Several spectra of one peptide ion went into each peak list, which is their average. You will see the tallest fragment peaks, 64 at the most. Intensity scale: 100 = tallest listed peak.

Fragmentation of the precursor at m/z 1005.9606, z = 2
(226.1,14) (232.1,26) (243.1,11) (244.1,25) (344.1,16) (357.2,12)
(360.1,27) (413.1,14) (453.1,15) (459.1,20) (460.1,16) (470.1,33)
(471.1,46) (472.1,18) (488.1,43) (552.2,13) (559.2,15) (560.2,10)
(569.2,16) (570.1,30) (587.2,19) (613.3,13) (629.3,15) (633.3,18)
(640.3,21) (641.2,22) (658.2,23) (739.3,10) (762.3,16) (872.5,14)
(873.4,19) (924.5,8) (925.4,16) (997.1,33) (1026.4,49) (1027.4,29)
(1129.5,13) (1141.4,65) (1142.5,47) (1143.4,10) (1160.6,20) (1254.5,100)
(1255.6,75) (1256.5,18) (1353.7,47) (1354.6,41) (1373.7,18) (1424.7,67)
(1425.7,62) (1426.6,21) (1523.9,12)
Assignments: y5 at 633.3, y6 at 762.3, y7 at 925.4, y8 at 1026.4, y9 at 1141.4, y10 at 1254.5, y11 at 1353.7, y12 at 1424.7, y13 at 1523.9, b2 at 244.1, b4 at 488.1, b5 at 587.2, b6 at 658.2, y3-H2O at 357.2, b2-H2O at 226.1, b4-H2O at 470.1, b4-NH3 at 471.1, b5-H2O at 569.2, b5-NH3 at 570.1, b6-H2O at 640.3, b6-NH3 at 641.2, b7-H2O at 739.3, a5 at 559.2, precursor-H2O++ at 997.1, b4-NH3 isotope at 472.1, y8 isotope at 1027.4, y9 isotope at 1142.5, y10 isotope at 1255.6, y11 isotope at 1354.6, y12 isotope at 1425.7
Ranked matches:
#1 QDDEVAVLDTYEEEVTR (very high)
Modified residues: none
Molecular formula: C84H131N21O36
Intensity explained: 75%
Backbone bonds with an ion: 10 of 16
Residues the ladder does not order: Q1-D2, D3-E4, E13-R17

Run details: This one is from Zea mays. The spectra were recorded with HCD fragmentation. Fragments were measured at unit resolution, so match them within 0.5 m/z.